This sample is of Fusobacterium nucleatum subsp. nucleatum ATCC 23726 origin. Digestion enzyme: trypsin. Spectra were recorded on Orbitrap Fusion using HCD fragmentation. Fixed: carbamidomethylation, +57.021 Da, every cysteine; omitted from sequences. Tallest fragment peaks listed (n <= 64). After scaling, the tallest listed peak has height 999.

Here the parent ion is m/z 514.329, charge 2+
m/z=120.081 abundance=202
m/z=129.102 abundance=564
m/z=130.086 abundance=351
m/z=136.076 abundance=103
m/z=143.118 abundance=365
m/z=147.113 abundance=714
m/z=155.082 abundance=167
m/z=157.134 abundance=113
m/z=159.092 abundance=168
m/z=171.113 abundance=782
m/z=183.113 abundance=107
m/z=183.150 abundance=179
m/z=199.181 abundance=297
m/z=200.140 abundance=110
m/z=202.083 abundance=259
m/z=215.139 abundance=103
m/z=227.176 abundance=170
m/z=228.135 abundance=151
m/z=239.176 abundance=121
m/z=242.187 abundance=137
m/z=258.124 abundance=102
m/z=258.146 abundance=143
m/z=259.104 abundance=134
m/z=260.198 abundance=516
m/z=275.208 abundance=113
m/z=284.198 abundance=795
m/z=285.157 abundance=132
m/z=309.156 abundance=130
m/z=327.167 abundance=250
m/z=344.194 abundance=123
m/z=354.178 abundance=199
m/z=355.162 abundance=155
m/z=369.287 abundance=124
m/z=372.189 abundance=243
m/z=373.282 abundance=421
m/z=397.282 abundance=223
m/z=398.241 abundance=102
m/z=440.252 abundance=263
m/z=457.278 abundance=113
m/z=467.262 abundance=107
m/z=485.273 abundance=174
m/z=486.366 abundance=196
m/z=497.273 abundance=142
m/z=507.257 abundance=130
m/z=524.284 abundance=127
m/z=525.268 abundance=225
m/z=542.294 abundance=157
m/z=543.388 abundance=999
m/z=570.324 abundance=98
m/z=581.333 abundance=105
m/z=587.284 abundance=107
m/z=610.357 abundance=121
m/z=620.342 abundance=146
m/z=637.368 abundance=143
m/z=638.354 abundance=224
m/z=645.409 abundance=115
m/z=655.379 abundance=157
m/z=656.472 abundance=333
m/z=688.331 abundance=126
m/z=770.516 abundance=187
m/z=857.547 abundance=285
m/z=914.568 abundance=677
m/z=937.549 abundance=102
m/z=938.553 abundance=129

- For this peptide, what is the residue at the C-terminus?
  K, lysine.

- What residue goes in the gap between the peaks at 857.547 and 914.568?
  Peak-to-peak difference 57.021; matches glycine (G), residue mass 57.021.

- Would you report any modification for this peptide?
  The answer is no.

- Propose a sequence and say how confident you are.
  - LGSNIGLLIK [0.99]

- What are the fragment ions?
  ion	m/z
y5	543.388
internal IGL	284.198
b2	171.113
y1	147.113
y9	914.568
y1-18	129.102
y2	260.198
y3	373.282
a2	143.118
y1-17	130.086
y6	656.472
internal LL-28	199.181
y8	857.547
internal SN	202.083
b4	372.189
b6-17	525.268
b7-17	638.354
internal IGLL	397.282
b4-18	354.178
y4	486.366
y7	770.516
b5	485.273
internal LL	227.176
b6	542.294
b7	655.379
b4-17	355.162
internal NI	228.135
b7-18	637.368
b3	258.146
y2-18	242.187
internal GSN	259.104
internal NIG	285.157
b6-18	524.284
a4	344.194
a5	457.278
internal NI-28	200.140
b5-18	467.262
internal NIGL	398.241

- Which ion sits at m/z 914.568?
  The peak at m/z 914.568 is the ion y9, which here means the last 9 residues (GSNIGLLIK), charge 1+.

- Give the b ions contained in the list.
  b2, b3, b4, b5, b6 and b7.

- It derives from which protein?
  Abortive phage resistance protein (HMPREF0397_1666, D5REN1), residues 300 to 309.